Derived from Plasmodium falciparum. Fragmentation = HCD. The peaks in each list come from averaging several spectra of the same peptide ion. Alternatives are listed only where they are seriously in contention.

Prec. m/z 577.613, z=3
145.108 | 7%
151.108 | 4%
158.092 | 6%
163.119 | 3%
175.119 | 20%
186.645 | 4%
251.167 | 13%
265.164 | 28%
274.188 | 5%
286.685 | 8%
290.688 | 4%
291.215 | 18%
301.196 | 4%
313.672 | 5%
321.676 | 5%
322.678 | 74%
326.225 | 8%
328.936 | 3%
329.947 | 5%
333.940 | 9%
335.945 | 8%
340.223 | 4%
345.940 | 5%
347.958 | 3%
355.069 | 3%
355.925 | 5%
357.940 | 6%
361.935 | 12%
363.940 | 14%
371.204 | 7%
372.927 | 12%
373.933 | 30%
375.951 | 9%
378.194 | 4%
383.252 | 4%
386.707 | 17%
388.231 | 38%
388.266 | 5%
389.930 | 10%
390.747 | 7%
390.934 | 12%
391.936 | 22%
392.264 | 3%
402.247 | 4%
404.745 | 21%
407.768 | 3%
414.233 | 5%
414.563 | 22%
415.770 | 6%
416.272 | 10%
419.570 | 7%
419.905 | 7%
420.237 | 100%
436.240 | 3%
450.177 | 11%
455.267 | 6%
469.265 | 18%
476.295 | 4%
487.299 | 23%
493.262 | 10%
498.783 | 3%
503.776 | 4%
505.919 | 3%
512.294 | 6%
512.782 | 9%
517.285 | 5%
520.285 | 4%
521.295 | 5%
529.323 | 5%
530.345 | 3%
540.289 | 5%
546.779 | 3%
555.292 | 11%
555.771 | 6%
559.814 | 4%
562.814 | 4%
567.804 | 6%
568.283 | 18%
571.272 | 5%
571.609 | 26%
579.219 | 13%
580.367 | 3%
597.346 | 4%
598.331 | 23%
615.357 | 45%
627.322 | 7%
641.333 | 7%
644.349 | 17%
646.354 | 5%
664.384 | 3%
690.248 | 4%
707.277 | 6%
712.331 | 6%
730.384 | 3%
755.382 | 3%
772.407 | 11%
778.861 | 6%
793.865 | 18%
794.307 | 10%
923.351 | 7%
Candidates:
* [+144.1021]-YK[+144.1021]VEESQEC[+57.0215]DR (prob. 99%)
Formula: C66[13C]6H115N19[15N]2O26S
Monoisotopic mass: 1729.8185 Da
Bond coverage: 9 of 10
Labelled peaks: 145.108: whole tag, 158.092: y1-NH3, 175.119: y1, 290.688: b2(2+), 340.223: b3(2+), 404.745: b4(2+), 450.177: y3, 469.265: b5(2+), 503.776: b6-H2O(2+), 512.782: b6(2+), 567.804: b7-H2O(2+), 571.609: precursor-H2O(3+), 579.219: y4, 580.367: b2, 641.333: b8(2+), 690.248: y5-NH3, 707.277: y5, 712.331: y10(2+), 778.861: b10(2+), 794.307: y6, 923.351: y7